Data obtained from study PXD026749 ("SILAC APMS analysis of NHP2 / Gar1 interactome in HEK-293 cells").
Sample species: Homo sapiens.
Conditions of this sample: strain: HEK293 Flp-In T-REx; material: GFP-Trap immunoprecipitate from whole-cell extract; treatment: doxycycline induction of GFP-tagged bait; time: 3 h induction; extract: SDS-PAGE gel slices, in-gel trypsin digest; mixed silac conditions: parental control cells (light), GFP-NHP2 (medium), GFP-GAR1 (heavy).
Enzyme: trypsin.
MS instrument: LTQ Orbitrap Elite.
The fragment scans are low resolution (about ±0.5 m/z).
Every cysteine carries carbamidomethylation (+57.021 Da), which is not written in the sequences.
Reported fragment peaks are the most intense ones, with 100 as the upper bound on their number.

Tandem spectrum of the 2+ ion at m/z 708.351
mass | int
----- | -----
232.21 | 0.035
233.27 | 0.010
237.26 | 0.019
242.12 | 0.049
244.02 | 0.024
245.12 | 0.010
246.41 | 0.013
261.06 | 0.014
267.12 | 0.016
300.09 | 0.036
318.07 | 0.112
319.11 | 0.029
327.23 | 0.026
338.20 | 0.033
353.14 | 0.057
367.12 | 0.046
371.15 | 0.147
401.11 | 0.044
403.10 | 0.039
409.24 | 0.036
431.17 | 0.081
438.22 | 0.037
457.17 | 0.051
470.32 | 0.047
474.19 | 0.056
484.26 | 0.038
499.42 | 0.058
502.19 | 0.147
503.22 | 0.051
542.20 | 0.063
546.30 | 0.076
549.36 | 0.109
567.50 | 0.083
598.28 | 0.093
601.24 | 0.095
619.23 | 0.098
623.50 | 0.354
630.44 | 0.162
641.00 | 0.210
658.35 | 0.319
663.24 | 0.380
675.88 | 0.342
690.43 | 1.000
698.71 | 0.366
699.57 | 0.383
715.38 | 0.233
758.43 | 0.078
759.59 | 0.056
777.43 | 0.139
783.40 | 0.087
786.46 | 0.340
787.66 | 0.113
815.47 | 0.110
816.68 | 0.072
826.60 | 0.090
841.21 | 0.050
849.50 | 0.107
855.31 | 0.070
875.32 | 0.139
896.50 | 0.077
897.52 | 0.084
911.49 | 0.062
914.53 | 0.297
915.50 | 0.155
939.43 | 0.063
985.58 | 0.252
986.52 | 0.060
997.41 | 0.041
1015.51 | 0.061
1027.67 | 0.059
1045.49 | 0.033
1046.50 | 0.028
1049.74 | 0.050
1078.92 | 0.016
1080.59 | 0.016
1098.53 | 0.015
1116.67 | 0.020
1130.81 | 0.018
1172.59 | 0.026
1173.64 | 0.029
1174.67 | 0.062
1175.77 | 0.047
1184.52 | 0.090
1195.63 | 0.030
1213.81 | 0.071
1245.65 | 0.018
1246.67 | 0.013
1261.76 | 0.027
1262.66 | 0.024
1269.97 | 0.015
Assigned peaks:
242.12: y(2)
300.09: b(3)-H2O
318.07: b(3)
353.14: y(3)-H2O
371.15: y(3)
431.17: b(4)
470.32: y(4)
474.19: a(5)
484.26: b(5)-H2O
502.19: b(5)
503.22: b(5) iso1
598.28: y(12)-H2O++
630.44: b(6)
658.35: y(6)
699.57: parent-H2O++
715.38: y(7)
758.43: b(8)
786.46: y(8)
896.50: y(9)-H2O
897.52: y(9)-NH3
914.53: y(9)
915.50: y(9) iso1
985.58: y(10)
986.52: y(10) iso1
1045.49: b(11)
1046.50: b(11) iso1
1080.59: y(11)-H2O
1174.67: b(12)
1175.77: b(12) iso1
1195.63: y(12)-H2O
Candidate peptides:
- AMDLAQAGSTVESK[Label:13C(6)15N(2)] | 99%
Modifications: a heavy SILAC label on K14 | Molecular formula: C51[13C]6H98N14[15N]2O23S | Monoisotopic mass: 1414.6853 Da | Protein's organism: Homo sapiens | Order taken from the database: A1-D3, S9-T10, S13-K14